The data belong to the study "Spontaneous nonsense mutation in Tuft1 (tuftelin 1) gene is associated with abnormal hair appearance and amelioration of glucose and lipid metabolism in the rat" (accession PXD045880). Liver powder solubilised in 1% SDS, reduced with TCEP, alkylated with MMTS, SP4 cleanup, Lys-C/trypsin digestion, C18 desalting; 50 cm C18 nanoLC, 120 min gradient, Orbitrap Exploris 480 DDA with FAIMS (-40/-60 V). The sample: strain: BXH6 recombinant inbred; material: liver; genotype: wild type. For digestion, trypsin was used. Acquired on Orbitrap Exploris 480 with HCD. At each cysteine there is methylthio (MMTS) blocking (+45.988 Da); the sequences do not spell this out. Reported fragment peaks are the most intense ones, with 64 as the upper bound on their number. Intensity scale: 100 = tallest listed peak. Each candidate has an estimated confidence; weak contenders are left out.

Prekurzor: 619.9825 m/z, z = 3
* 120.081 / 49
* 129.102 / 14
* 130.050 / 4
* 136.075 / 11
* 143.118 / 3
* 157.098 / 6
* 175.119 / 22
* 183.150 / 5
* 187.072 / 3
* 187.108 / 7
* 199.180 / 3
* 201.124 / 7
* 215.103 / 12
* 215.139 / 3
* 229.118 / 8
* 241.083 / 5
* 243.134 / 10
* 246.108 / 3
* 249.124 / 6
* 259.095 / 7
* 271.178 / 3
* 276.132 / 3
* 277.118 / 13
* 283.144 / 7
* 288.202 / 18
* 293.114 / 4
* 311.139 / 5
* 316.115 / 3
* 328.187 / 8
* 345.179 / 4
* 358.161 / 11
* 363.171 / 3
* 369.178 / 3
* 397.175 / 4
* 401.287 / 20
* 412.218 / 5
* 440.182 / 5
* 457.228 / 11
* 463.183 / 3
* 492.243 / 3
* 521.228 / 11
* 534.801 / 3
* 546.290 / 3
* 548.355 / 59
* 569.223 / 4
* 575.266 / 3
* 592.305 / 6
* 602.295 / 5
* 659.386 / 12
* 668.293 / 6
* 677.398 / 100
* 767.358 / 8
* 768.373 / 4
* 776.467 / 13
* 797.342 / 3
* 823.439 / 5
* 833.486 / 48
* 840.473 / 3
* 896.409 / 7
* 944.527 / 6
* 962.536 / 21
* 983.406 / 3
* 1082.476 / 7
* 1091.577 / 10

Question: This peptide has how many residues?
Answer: It contains 15 residues.

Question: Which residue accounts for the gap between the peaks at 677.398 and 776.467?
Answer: Observed 99.069, residue mass 99.068, matched to valine (V).

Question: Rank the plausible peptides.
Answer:
- VDLEYFEEGVEFLLR, 99%

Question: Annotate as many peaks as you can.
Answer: y5 (677.398), y4 (548.355), F immonium (120.081), y7 (833.486), y1 (175.119), y8 (962.536), y3 (401.287), y2 (288.202), internal-GV-CO (129.102), y6 (776.467), internal-FE (277.118), b2 (215.103), y5-H2O (659.386), Y immonium (136.075), internal-DLEY (521.228), internal-DLE (358.161), b4 (457.228), y9 (1091.577), internal-LE (243.134), b6 (767.358), b3 (328.187), internal-DL (229.118), internal-DL-CO (201.124), b9 (1082.476), a2 (187.108), b7 (896.409), internal-EE (259.095), internal-YF-CO (283.144), internal-FE-CO (249.124), y8-H2O (944.527), internal-GV (157.098), internal-YF (311.139), internal-EE-H2O (241.083), internal-EYF (440.182), internal-EYFE (569.223), internal-EY (293.114), internal-EG (187.072), internal-LE-CO (215.139), y2-NH3 (271.178), y9++ (546.290), internal-EEG (316.115), internal-FEEG (463.183)

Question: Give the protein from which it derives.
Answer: Bile acid-CoA:amino acid N-acyltransferase (Baat, Q63276), residues 206 to 220.

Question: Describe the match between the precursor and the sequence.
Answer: The theoretical m/z is 619.9805, which gives an error of +3.2 ppm.